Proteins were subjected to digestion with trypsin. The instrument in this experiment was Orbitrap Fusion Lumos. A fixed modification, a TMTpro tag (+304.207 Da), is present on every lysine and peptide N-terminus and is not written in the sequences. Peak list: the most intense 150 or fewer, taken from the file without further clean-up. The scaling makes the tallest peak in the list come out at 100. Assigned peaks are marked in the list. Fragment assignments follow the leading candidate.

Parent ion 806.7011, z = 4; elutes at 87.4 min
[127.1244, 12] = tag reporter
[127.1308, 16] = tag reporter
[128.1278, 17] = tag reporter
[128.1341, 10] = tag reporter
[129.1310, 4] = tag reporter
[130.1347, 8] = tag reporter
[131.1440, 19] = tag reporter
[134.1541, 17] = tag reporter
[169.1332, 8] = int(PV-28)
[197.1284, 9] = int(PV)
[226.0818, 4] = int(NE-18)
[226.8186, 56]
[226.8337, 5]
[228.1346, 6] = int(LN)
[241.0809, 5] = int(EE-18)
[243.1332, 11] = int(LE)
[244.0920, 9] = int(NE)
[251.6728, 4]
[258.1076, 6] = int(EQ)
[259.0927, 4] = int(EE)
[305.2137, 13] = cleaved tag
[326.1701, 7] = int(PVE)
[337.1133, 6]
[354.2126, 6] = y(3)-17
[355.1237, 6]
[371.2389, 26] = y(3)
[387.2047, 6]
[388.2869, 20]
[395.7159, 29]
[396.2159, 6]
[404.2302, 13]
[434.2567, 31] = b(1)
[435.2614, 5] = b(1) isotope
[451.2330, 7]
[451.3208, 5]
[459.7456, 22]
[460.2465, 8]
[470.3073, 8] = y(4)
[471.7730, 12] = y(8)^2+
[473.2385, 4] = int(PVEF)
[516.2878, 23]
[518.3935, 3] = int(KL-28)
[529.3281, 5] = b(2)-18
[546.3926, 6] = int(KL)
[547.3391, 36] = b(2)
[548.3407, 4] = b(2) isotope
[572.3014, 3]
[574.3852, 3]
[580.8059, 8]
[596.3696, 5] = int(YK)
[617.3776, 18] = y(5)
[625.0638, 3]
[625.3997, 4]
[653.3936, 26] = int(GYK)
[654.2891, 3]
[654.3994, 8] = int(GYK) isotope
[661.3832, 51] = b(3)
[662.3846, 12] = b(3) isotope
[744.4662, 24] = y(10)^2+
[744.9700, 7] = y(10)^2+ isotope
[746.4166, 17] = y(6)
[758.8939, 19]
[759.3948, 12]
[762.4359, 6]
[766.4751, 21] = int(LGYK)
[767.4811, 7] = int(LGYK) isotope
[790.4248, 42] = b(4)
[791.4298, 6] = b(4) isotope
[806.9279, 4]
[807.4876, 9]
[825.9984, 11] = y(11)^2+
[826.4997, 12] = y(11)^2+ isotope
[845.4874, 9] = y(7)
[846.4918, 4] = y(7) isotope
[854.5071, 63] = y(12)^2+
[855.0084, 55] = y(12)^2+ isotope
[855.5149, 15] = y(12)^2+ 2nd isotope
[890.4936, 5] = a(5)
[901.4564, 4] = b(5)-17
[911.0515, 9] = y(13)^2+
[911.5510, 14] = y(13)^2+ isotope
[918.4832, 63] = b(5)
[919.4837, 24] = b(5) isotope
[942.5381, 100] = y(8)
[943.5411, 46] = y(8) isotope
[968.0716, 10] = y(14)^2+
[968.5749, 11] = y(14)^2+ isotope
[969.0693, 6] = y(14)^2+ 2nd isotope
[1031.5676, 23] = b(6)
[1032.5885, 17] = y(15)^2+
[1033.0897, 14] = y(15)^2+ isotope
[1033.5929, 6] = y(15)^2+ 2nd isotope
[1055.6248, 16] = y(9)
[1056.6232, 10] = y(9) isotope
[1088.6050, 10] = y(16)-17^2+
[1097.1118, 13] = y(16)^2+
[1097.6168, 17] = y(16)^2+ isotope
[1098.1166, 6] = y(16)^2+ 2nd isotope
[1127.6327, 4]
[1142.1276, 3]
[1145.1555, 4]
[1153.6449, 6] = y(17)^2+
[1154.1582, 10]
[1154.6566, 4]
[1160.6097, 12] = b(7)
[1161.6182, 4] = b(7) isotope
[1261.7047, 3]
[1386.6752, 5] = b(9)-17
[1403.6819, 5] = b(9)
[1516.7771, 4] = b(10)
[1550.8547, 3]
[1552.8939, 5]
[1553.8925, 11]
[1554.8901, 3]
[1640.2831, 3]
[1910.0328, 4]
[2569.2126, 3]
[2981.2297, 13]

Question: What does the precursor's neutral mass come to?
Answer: Multiplying (m/z − 1.00728) by 4 gives a neutral mass of 3222.775 Da.

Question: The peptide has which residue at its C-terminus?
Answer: Residue: arginine (R).

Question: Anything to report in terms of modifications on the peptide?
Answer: No, nothing to report.

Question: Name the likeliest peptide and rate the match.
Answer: ELNEQLEENLGYKLPVEFVPVR, 99%

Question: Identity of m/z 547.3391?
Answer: m/z 547.3391 is b(2): the first 2 residues (EL), charge 1+.

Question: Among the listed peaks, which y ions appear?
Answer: y3, y4, y5, y6, y7, y8, y9, y10, y11, y12, y13, y14, y15, y16 and y17.

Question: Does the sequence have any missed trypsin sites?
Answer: 1, namely after K13.